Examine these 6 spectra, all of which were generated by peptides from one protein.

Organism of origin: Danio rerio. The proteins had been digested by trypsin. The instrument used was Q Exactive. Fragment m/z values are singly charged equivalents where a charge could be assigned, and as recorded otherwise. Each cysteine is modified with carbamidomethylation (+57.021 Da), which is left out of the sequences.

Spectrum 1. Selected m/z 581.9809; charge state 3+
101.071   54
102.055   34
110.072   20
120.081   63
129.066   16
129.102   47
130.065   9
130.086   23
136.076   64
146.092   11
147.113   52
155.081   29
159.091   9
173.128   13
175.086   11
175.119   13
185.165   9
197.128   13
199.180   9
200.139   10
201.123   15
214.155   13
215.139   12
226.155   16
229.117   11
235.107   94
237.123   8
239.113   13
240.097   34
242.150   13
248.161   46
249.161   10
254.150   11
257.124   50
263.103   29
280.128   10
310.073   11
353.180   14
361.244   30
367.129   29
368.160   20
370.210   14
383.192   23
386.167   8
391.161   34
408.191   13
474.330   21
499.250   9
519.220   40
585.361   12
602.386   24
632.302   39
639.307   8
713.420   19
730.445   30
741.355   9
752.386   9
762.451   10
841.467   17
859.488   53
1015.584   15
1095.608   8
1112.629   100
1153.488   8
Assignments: 147.11 is y1 +K | 248.16 is y2 +T | 361.24 is y3 +L | 474.33 is y4 +L | 602.39 is y5 +Q | 730.45 is y6 +Q | 859.49 is y7 +E | 1015.58 is y9 +GV | 1112.63 is y10 +P | 263.10 is b2 +DF | 391.16 is b3 +Q | 519.22 is b4 +Q | 632.30 is b5 +L | 129.10 is y1-18 | 130.09 is y1-17 | 585.36 is y5-17 | 713.42 is y6-17 | 1095.61 is y10-17 | 235.11 is a2 | 155.08 is int. PG | 197.13 is int. LT-18 | 201.12 is int. VE-28 | 214.16 is int. QL-28 | 215.14 is int. LT | 229.12 is int. VE | 242.15 is int. QL | 254.15 is int. PGV | 257.12 is int. QQ | 370.21 is int. QQL | 383.19 is int. PGVE | 386.17 is int. EQQ | 499.25 is int. EQQL | 639.31 is int. PGVEQQ | 101.07 is imm(Q) | 102.06 is imm(E) | 120.08 is imm(F)
ID: DFQQLPGVEQQLLTK
P(correct): 0.99

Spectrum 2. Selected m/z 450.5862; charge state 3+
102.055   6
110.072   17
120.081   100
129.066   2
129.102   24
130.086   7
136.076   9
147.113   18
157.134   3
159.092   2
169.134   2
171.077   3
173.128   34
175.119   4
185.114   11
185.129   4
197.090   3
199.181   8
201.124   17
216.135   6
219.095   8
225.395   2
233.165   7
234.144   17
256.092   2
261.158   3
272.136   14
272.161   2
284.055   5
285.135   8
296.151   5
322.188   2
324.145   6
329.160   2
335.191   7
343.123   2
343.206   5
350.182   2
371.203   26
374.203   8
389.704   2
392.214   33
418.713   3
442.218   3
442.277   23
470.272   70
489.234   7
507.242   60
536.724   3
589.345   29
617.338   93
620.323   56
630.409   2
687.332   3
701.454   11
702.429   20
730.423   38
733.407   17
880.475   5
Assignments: 147.11 is y1 +K | 234.14 is y2 +S | 335.19 is y3 +T | 392.21 is y4 +G | 507.24 is y5 +D | 620.32 is y6 +I | 733.41 is y7 +L | 880.48 is y8 +F | 272.14 is b2 +RD | 371.20 is b3 +V | 470.27 is b4 +V | 617.34 is b5 +F | 730.42 is b6 +L | 129.10 is y1-18 | 130.09 is y1-17 | 216.14 is y2-18 | 159.09 is y3-18(2+) | 374.20 is y4-18 | 489.23 is y5-18 | 343.21 is a3 | 442.28 is a4 | 589.35 is a5 | 702.43 is a6 | 233.17 is int. FL-28 | 261.16 is int. FL | 120.08 is imm(F)
ID: RDVVFLIDGTSK
P(correct): 0.99

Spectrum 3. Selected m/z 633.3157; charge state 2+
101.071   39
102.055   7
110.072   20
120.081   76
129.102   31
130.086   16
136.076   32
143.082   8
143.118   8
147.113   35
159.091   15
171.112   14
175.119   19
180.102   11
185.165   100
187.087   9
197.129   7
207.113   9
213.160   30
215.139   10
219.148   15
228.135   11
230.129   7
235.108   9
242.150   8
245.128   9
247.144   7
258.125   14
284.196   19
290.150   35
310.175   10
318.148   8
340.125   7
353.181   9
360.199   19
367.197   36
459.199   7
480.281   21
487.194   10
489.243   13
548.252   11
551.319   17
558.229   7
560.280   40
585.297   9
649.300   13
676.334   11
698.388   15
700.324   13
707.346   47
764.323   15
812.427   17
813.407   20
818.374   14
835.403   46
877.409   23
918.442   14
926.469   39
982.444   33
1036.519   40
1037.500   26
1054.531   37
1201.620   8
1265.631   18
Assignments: 175.12 is y1 +R | 360.20 is y3 +GQ | 489.24 is y4 +E | 560.28 is y5 +A | 707.35 is y6 +F | 835.40 is y7 +Q | 982.44 is y8 +M(ox) | 171.11 is b2 +IG | 284.20 is b3 +L | 818.37 is y7-17 | 918.44 is y8-64 | 143.12 is a2 | 1265.63 is p | 318.15 is int. GLM(ox) | 101.07 is imm(Q) | 102.06 is imm(E) | 120.08 is imm(F)
ID: IGLM(ox)QFAEGQR
P(correct): 0.90

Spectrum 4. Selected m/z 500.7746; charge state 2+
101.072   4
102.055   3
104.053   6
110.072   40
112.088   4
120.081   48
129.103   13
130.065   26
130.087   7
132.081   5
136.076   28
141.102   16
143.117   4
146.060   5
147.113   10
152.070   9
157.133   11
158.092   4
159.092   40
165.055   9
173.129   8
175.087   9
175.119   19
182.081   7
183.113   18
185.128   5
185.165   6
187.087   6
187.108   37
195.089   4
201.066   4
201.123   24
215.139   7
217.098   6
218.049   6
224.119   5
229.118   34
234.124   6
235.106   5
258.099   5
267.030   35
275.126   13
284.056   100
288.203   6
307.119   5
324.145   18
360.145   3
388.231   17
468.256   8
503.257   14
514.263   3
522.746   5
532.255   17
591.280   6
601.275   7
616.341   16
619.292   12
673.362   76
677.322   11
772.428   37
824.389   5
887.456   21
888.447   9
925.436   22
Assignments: 175.12 is y1 +R | 388.23 is y3 +NV | 503.26 is y4 +D | 616.34 is y5 +L | 673.36 is y6 +G | 772.43 is y7 +V | 887.46 is y8 +D | 229.12 is b2 +LD | 158.09 is y1-17 | 201.12 is a2 | 112.09 is imm(R-17)
ID: LDVGLDNVR
P(correct): 0.99

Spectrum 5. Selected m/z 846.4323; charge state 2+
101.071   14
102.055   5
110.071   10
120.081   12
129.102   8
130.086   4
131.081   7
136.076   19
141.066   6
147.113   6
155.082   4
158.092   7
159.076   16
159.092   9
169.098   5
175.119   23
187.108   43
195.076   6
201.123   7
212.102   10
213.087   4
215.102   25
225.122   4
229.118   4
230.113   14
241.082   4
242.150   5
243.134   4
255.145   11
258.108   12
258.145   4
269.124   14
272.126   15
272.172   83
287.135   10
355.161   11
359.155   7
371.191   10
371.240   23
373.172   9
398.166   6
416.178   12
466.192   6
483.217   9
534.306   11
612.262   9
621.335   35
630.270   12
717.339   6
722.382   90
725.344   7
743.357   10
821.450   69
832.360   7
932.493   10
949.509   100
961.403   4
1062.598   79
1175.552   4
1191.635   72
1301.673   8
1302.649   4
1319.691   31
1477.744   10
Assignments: 175.12 is y1 +R | 272.17 is y2 +P | 371.24 is y3 +V | 534.31 is y4 +Y | 621.34 is y5 +S | 722.38 is y6 +T | 821.45 is y7 +V | 949.51 is y8 +Q | 1062.60 is y9 +L | 1191.64 is y10 +E | 1319.69 is y11 +Q | 215.10 is b2 +DV | 272.13 is b3 +G | 373.17 is b4 +T | 630.27 is b6 +QE | 743.36 is b7 +L | 158.09 is y1-17 | 255.15 is y2-17 | 1301.67 is y11-18 | 355.16 is b4-18 | 483.22 is b5-18 | 612.26 is b6-18 | 725.34 is b7-18 | 187.11 is a2 | 131.08 is int. GT-28 | 141.07 is int. GT-18 | 159.08 is int. GT | 201.12 is int. VT | 212.10 is int. TQ-18 | 225.12 is int. EL-18 | 230.11 is int. TQ | 242.15 is int. LQ | 243.13 is int. EL | 258.11 is int. QE | 258.15 is int. VGT | 269.12 is int. GTQ-18 | 287.14 is int. GTQ | 359.16 is int. TQE | 371.19 is int. QEL | 416.18 is int. GTQE | 101.07 is imm(Q) | 102.06 is imm(E) | 136.08 is imm(Y)
ID: DVGTQELQVTSYVPR
P(correct): 0.99

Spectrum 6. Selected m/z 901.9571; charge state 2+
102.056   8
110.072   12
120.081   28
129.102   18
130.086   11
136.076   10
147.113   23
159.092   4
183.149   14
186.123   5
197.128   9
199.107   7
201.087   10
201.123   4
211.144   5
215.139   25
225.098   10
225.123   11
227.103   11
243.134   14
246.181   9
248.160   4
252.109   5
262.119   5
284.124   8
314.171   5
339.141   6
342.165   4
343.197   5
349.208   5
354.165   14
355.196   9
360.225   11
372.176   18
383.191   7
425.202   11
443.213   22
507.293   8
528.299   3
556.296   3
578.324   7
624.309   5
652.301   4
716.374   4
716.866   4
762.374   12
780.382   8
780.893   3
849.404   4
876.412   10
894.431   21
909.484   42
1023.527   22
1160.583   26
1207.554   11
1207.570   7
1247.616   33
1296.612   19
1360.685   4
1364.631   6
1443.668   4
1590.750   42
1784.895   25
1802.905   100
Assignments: 147.11 is y1 +K | 246.18 is y2 +V | 360.23 is y3 +N | 507.29 is y4 +F | 578.32 is y5 +A | 909.48 is y8 +PSF | 1023.53 is y9 +N | 1160.58 is y10 +H | 1247.62 is y11 +S | 624.31 is y11(2+) | 1360.69 is y12 +I | 716.37 is y13(2+) +A | 780.89 is y14(2+) +E | 243.13 is b2 +EI | 372.18 is b3 +E | 443.21 is b4 +A | 556.30 is b5 +I | 780.38 is b7 +SH | 894.43 is b8 +N | 1296.61 is b12 | 129.10 is y1-18 | 130.09 is y1-17 | 343.20 is y3-17 | 225.12 is b2-18 | 354.17 is b3-18 | 425.20 is b4-18 | 762.37 is b7-18 | 876.41 is b8-18 | 1207.57 is b11-18 | 102.06 is a1 | 215.14 is a2 | 528.30 is a5 | 1802.91 is p | 201.09 is int. EA | 201.12 is int. IS | 225.10 is int. SH | 252.11 is int. HN | 262.12 is int. FN | 314.17 is int. IEA | 339.14 is int. SHN | 110.07 is imm(H) | 120.08 is imm(F)
ID: EIEAISHNPSFAFNVK
P(correct): 0.99

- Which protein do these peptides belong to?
  Uncharacterized protein col6a3 isoform X1 (col6a3, A0AC58GGD6).